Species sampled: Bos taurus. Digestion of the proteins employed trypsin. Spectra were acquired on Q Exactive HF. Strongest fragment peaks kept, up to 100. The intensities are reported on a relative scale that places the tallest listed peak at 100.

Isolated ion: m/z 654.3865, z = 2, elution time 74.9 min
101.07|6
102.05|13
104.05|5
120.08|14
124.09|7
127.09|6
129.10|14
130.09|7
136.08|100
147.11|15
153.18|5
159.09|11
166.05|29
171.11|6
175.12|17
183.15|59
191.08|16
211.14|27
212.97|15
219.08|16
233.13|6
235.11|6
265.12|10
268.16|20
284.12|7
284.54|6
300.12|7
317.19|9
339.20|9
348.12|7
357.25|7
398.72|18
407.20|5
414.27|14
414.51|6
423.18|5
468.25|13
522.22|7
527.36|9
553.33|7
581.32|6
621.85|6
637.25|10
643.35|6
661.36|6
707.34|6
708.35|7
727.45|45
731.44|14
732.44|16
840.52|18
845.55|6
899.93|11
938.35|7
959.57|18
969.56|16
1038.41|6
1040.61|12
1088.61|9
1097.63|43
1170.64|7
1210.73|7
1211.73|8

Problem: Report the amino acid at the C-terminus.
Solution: R (arginine).

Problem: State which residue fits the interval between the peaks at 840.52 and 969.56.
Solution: Observed difference: 129.04. Matching residue: glutamate (E). Residue mass: 129.04.

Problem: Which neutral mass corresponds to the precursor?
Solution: 1306.758 Da, obtained as 2 × (m/z − 1.00728).

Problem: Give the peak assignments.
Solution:
y1+ +R	175.12
y6+	727.45
y7+ +L	840.52
y8+ +E	969.56
y9+ +A	1040.61
y10+ +G	1097.63
y11+ +L	1210.73
b2+ +PL	211.14
b3+ +G	268.16
b4+ +A	339.20
b5+ +E	468.25
b6+ +L	581.32
a2+	183.15
a6+	553.33
imm(Q)	101.07
imm(E)	102.05
y11+ isotope	1211.73

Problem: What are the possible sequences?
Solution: PLGAELPLQTLR (high)

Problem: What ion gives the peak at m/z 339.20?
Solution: That peak, m/z 339.20, is b4+: the first 4 residues (PLGA), charge 1+.

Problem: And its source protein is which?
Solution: Peroxisomal sarcosine oxidase (PIPOX, Q29RU9), residues 212 to 223.

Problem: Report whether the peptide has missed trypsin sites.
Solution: No missed sites.